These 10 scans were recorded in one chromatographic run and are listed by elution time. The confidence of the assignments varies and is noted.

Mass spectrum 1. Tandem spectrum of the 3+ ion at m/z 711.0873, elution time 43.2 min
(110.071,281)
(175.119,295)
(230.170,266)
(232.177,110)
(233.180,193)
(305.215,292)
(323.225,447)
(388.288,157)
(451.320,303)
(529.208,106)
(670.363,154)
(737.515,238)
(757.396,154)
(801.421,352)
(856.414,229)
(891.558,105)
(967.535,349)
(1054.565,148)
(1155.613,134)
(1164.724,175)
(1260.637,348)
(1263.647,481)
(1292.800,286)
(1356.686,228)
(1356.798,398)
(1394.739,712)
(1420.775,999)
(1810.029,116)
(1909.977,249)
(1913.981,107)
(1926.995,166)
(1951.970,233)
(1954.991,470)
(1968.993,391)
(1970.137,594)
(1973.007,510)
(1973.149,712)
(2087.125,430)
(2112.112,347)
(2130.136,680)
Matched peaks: [(175.119, "y1 +R"), (670.363, "y7"), (757.396, "y8 +S"), (967.535, "y10 +PL"), (1054.565, "y11 +S"), (1155.613, "y12 +T"), (1394.739, "y15 +PAA"), (737.515, "b1 +(+304.21)-K(+304.21)"), (1164.724, "b6"), (305.215, "tag ion")]
Suggested sequence: (+304.21)-K(+304.21)PAATSPLSPVANGGR
Match confidence: highly likely, 90%
Other contenders: none
Explained intensity: 20%
Bonds covered: 7 of 15

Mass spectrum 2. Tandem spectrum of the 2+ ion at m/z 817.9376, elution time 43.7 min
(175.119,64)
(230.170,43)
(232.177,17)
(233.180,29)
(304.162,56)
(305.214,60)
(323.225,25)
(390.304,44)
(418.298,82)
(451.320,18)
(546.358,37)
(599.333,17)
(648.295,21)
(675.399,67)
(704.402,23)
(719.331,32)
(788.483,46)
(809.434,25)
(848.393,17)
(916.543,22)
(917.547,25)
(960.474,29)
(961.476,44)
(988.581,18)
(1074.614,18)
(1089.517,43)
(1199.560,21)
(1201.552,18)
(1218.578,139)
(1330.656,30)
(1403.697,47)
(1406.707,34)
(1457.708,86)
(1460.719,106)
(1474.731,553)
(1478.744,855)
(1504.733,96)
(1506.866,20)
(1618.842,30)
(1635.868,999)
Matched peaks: [(175.119, "y1 +R"), (304.162, "y2 +E"), (648.295, "y5 +SQE"), (719.331, "y6 +A"), (960.474, "y8 +LQ"), (1089.517, "y9 +E"), (418.298, "b1 +(+304.21)-I"), (546.358, "b2 +Q"), (675.399, "b3 +E"), (788.483, "b4 +L"), (916.543, "b5 +Q"), (1074.614, "b7 +AS"), (1199.560, "y10-H2O"), (390.304, "a1"), (305.214, "tag ion"), (917.547, "b5 M+1")]
Suggested sequence: (+304.21)-IQELQASQEER
Match confidence: almost certain, 99%
Other contenders: none
Explained intensity: 17%
Bonds covered: 9 of 10

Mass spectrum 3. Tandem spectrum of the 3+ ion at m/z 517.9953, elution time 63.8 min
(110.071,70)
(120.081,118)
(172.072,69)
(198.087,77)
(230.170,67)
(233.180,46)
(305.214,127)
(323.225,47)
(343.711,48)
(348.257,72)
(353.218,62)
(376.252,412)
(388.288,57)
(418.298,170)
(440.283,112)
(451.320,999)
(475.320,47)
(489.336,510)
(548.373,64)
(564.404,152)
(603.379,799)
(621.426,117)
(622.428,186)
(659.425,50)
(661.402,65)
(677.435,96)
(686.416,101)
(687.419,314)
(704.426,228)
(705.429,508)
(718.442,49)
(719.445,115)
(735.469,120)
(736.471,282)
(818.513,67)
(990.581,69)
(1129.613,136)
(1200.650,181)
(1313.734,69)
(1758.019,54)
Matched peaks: [(451.320, "y1 +K(+304.21)"), (564.404, "y2 +L"), (621.426, "y3 +G"), (735.469, "y4 +N"), (376.252, "b1 +(+304.21)-A"), (489.336, "b2 +I"), (603.379, "b3 +N"), (704.426, "b4 +T"), (718.442, "y4-NH3"), (686.416, "b4-H2O"), (348.257, "a1"), (172.072, "internal-NG"), (305.214, "tag ion")]
Suggested sequence: (+304.21)-AINTLNGLK(+304.21)
Match confidence: almost certain, 99%
Other contenders: none
Explained intensity: 54%
Bonds covered: 8 of 8

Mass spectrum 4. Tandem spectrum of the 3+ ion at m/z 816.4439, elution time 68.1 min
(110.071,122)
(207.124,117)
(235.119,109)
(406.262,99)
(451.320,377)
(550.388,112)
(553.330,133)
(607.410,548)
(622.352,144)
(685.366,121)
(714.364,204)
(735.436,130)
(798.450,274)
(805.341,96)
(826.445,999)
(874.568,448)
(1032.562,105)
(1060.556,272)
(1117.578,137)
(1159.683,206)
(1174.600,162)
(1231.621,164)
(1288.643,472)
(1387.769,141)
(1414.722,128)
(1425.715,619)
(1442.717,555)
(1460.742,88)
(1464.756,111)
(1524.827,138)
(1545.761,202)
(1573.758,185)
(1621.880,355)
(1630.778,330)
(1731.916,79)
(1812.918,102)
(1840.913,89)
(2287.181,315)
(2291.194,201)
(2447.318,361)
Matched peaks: [(451.320, "y1 +K(+304.21)"), (550.388, "y2 +V"), (607.410, "y3 +G"), (874.568, "y6 +GPI"), (1159.683, "y9 +PGM"), (1387.769, "y13"), (1524.827, "y14 +H"), (1621.880, "y15 +P"), (406.262, "b1 +(+304.21)-T"), (553.330, "b2 +F"), (826.445, "b4 +C(+57.02)I"), (1060.556, "b6 +PH"), (1117.578, "b7 +G"), (1174.600, "b8 +G"), (1231.621, "b9 +G"), (1288.643, "b10 +G"), (1442.717, "b12 +PG"), (1573.758, "b13 +M"), (1630.778, "b14 +G"), (1840.913, "b16 +PI"), (685.366, "a3"), (798.450, "a4"), (1032.562, "a6"), (1414.722, "a12"), (1545.761, "a13"), (1812.918, "a16"), (2447.318, "p"), (207.124, "internal-PH-CO"), (235.119, "internal-PH"), (110.071, "immonium H")]
Suggested sequence: (+304.21)-TFC(+57.02)IPHGGGGPGMGPIGVK(+304.21)
Match confidence: almost certain, 99%
Other contenders: none
Explained intensity: 79%
Bonds covered: 15 of 18

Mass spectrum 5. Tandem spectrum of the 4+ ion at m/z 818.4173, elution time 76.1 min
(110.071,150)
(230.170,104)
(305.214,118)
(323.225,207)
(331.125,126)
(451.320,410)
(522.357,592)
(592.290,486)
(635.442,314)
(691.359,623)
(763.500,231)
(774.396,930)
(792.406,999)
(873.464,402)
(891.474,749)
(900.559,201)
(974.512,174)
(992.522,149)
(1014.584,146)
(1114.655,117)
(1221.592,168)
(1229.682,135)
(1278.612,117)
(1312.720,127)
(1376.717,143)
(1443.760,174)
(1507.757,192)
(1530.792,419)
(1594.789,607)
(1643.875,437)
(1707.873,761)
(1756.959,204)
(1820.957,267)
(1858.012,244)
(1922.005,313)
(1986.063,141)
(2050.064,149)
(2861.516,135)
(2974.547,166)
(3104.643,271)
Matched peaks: [(451.320, "y1 +K(+304.21)"), (522.357, "y2 +A"), (635.442, "y3 +I"), (763.500, "y4 +Q"), (900.559, "y5 +H"), (1114.655, "y7 +VD"), (1229.682, "y8 +D"), (1376.717, "y9 +M(+15.99)"), (1507.757, "y10 +M"), (1594.789, "y11 +S"), (1707.873, "y12 +L"), (1820.957, "y13 +I"), (1922.005, "y14 +T"), (2050.064, "y16 +GA"), (592.290, "b3 +(+304.21)-DGD"), (691.359, "b4 +V"), (792.406, "b5 +T"), (891.474, "b6 +V"), (992.522, "b7 +T"), (1221.592, "b9 +ND"), (1278.612, "b10 +G"), (1312.720, "y9-CH4SO"), (1443.760, "y10-CH4SO"), (1530.792, "y11-CH4SO"), (1643.875, "y12-CH4SO"), (1756.959, "y13-CH4SO"), (1858.012, "y14-CH4SO"), (1986.063, "y16-CH4SO"), (774.396, "b5-H2O"), (873.464, "b6-H2O"), (974.512, "b7-H2O"), (331.125, "internal-TND"), (110.071, "immonium H"), (305.214, "tag ion")]
Suggested sequence: (+304.21)-DGDVTVTNDGATILSMM(+15.99)DVDHQIAK(+304.21)
Match confidence: highly likely, 90%
Other contenders: (+304.21)-DGDVTVTNDGATILSM(+15.99)MDVDHQIAK(+304.21), less likely, 5%
The site of the modification is ambiguous.
Explained intensity: 92%
Bonds covered: 20 of 24

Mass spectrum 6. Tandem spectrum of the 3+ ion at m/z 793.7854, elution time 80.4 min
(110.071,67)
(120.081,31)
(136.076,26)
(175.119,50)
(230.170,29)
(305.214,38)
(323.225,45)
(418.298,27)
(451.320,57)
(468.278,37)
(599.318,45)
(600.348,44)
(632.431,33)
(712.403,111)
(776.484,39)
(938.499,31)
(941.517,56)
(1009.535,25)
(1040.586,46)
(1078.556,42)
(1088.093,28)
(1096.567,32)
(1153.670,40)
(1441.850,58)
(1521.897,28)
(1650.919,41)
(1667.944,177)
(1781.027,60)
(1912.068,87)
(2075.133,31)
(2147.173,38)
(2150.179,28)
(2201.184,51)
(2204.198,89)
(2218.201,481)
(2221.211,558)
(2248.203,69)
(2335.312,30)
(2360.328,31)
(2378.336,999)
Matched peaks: [(175.119, "y1 +R"), (600.348, "y6"), (1441.850, "y14"), (1667.944, "y16 +PE"), (1781.027, "y17 +L"), (1912.068, "y18 +M"), (468.278, "b1 +(+304.21)-Y"), (599.318, "b2 +M"), (712.403, "b3 +L"), (938.499, "b5 +PE"), (1009.535, "b6 +A"), (1096.567, "b7 +S"), (941.517, "y9-NH3"), (1040.586, "y10-NH3"), (1153.670, "y11-NH3"), (1650.919, "y16-NH3"), (1078.556, "b7-H2O"), (136.076, "immonium Y"), (305.214, "tag ion")]
Suggested sequence: (+304.21)-YMLPEASILVTTRPSAIGR
Match confidence: highly likely, 90%
Other contenders: none
Explained intensity: 27%
Bonds covered: 8 of 18

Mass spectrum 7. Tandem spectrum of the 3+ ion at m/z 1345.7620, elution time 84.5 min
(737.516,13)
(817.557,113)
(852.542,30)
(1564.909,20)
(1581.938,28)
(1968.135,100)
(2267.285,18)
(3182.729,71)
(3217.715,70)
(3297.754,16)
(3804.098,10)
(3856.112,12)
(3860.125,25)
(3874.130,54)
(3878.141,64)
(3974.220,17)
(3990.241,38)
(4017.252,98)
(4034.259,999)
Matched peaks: [(817.557, "y4"), (1581.938, "y11"), (1968.135, "y14 +C(+57.02)IL"), (2267.285, "y17 +ALD"), (737.516, "b1 +(+304.21)-K(+304.21)"), (852.542, "b2 +D"), (1564.909, "y11-NH3")]
Suggested sequence: (+304.21)-K(+304.21)DGSASGTTLLEALDC(+57.02)ILPPTRPTDK(+304.21)PLR
Match confidence: about even, 60%
Other contenders: none

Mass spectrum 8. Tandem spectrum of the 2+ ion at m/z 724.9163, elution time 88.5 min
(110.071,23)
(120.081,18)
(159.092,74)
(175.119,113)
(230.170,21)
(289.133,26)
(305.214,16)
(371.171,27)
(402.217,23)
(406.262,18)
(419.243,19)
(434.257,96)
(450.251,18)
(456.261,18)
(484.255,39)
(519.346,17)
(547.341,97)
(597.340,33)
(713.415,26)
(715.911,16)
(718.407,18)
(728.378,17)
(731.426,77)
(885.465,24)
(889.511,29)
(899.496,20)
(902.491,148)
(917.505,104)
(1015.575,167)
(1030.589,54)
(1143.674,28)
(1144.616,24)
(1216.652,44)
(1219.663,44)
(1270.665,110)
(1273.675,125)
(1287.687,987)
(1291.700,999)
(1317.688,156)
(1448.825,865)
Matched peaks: [(175.119, "y1 +R"), (419.243, "y3 +LM"), (718.407, "y5 +WI"), (902.491, "y7 +PS"), (1015.575, "y8 +L"), (434.257, "b1 +(+304.21)-E"), (547.341, "b2 +L"), (731.426, "b4 +PS"), (917.505, "b5 +W"), (1030.589, "b6 +I"), (1143.674, "b7 +L"), (289.133, "y2-NH3"), (402.217, "y3-NH3"), (885.465, "y7-NH3"), (713.415, "b4-H2O"), (899.496, "b5-H2O"), (406.262, "a1"), (519.346, "a2"), (889.511, "a5"), (715.911, "p-H2O++"), (1448.825, "p"), (371.171, "internal-PSW"), (484.255, "internal-LPSW"), (597.340, "internal-PSWIL"), (728.378, "internal-PSWILM"), (159.092, "immonium W"), (305.214, "tag ion")]
Suggested sequence: (+304.21)-ELPSWILMR
Match confidence: almost certain, 99%
Other contenders: none
Explained intensity: 46%
Bonds covered: 7 of 8

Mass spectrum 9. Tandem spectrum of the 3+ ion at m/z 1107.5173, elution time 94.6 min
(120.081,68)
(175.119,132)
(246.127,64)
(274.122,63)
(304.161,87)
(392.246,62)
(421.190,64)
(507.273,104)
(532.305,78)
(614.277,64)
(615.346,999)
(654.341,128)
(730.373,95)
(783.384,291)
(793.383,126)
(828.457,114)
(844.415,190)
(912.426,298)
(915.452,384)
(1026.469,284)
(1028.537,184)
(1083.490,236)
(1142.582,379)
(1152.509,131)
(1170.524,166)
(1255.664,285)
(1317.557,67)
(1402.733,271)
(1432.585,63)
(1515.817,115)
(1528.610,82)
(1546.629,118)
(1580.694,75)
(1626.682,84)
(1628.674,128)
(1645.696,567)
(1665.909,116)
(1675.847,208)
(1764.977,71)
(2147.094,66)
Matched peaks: [(175.119, "y1 +R"), (304.161, "y2 +E"), (615.346, "y5 +PTI"), (730.373, "y6 +D"), (844.415, "y7 +N"), (915.452, "y8 +A"), (1028.537, "y9 +L"), (1142.582, "y10 +N"), (1255.664, "y11 +L"), (1402.733, "y12 +F"), (1515.817, "y13 +L"), (1675.847, "y14 +C(+57.02)"), (392.246, "b1 +(+304.21)-S"), (507.273, "b2 +D"), (654.341, "b3 +F"), (783.384, "b4 +E"), (912.426, "b5 +E"), (1026.469, "b6 +N"), (1083.490, "b7 +G"), (1170.524, "b8 +S"), (1317.557, "b9 +M(+15.99)"), (1432.585, "b10 +D"), (1546.629, "b11 +N"), (1645.696, "b12 +V"), (1152.509, "b8-H2O"), (1528.610, "b11-H2O"), (1628.674, "b12-NH3"), (246.127, "internal-C(+57.02)L-CO"), (274.122, "internal-C(+57.02)L"), (421.190, "internal-C(+57.02)LF"), (120.081, "immonium F")]
Suggested sequence: (+304.21)-SDFEENGSM(+15.99)DNVC(+57.02)LFLNLANDPTIER
Match confidence: almost certain, 99%
Other contenders: none
Explained intensity: 89%
Bonds covered: 23 of 25

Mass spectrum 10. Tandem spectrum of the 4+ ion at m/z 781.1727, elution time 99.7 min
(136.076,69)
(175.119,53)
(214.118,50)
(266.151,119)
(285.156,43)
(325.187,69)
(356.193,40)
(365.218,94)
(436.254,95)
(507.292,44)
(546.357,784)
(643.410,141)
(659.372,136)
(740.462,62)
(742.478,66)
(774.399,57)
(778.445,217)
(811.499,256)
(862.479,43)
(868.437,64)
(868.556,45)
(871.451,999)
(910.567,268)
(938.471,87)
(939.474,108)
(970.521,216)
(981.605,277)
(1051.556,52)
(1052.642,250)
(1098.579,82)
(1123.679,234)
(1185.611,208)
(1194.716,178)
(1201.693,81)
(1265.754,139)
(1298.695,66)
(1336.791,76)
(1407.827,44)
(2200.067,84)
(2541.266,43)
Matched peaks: [(175.119, "y1 +R"), (659.372, "y5"), (774.399, "y6 +D"), (871.451, "y7 +P"), (970.521, "y8 +V"), (1098.579, "y9 +Q"), (1185.611, "y10 +S"), (1298.695, "y11 +L"), (546.357, "b2 +(+42.01)-AK(+304.21)"), (643.410, "b3 +P"), (740.462, "b4 +P"), (811.499, "b5 +A"), (910.567, "b6 +V"), (981.605, "b7 +A"), (1052.642, "b8 +A"), (1123.679, "b9 +A"), (1194.716, "b10 +A"), (1265.754, "b11 +A"), (1336.791, "b12 +A"), (1407.827, "b13 +A"), (214.118, "internal-AAA"), (266.151, "internal-PPA"), (285.156, "internal-AAAA"), (325.187, "internal-QVP"), (365.218, "internal-PPAV"), (436.254, "internal-PPAVA"), (507.292, "internal-PPAVAA")]
Suggested sequence: (+42.01)-AK(+304.21)PPAVAAAAAAAASEELSQVPDEELLR
Match confidence: almost certain, 99%
Other contenders: none
Explained intensity: 83%
Bonds covered: 20 of 27

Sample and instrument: The sample under study is from Rattus norvegicus. Recorded for this sample: material: hippocampus; time: aged (70 weeks old at start); tmt mix: ethanol gavage and water gavage rats; fraction: 16. Digested with trypsin. The measurements were made on Q Exactive HF.